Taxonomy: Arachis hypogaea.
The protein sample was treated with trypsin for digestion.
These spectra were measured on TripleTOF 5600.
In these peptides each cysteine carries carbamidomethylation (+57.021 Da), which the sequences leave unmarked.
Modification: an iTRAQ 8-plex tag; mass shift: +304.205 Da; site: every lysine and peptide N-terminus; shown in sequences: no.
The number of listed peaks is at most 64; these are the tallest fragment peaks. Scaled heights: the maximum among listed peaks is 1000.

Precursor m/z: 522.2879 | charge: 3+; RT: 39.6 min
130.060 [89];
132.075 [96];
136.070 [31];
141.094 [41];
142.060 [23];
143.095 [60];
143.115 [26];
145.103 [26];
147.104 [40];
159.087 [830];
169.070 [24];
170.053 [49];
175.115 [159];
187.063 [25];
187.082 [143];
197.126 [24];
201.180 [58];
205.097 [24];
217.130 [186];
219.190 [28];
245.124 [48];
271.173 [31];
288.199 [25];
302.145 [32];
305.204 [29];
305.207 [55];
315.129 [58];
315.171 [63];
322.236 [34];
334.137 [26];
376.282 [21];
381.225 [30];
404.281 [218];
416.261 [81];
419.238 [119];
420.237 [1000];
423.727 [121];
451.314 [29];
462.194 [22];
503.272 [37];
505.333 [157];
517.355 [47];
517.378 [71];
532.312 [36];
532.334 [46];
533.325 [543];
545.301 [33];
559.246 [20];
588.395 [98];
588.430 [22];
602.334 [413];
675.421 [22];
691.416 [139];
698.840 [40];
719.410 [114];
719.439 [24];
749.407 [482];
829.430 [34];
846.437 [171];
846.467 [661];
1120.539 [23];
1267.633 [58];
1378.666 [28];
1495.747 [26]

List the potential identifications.
DLWPFGEQLR (99%)

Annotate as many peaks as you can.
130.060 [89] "n/a";
132.075 [96] "n/a";
136.070 [31] "n/a";
141.094 [41] "n/a";
142.060 [23] "n/a";
143.095 [60] "n/a";
143.115 [26] "n/a";
145.103 [26] "n/a";
147.104 [40] "n/a";
159.087 [830] "n/a";
169.070 [24] "n/a";
170.053 [49] "n/a";
175.115 [159] "n/a";
187.063 [25] "n/a";
187.082 [143] "n/a";
197.126 [24] "n/a";
201.180 [58] "n/a";
205.097 [24] "internal FG";
217.130 [186] "n/a";
219.190 [28] "n/a";
245.124 [48] "n/a";
271.173 [31] "y2-NH3";
288.199 [25] "y2";
302.145 [32] "n/a";
305.204 [29] "n/a";
305.207 [55] "n/a";
315.129 [58] "internal GEQ";
315.171 [63] "n/a";
322.236 [34] "n/a";
334.137 [26] "internal FGE";
376.282 [21] "n/a";
381.225 [30] "n/a";
404.281 [218] "n/a";
416.261 [81] "y3";
419.238 [119] "n/a";
420.237 [1000] "b1";
423.727 [121] "y7 2+";
451.314 [29] "n/a";
462.194 [22] "internal FGEQ";
503.272 [37] "n/a";
505.333 [157] "a2";
517.355 [47] "n/a";
517.378 [71] "n/a";
532.312 [36] "n/a";
532.334 [46] "n/a";
533.325 [543] "b2";
545.301 [33] "y4";
559.246 [20] "n/a";
588.395 [98] "n/a";
588.430 [22] "n/a";
602.334 [413] "y5";
675.421 [22] "n/a";
691.416 [139] "a3";
698.840 [40] "n/a";
719.410 [114] "b3";
719.439 [24] "n/a";
749.407 [482] "y6";
829.430 [34] "y7-NH3";
846.437 [171] "y7";
846.467 [661] "n/a";
1120.539 [23] "n/a";
1267.633 [58] "n/a";
1378.666 [28] "n/a";
1495.747 [26] "n/a"

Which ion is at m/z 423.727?
Assignment for m/z 423.727: y7 2+, i.e. the last 7 residues (PFGEQLR), charge 2+.

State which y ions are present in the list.
y2, y3, y4, y5, y6 and y7.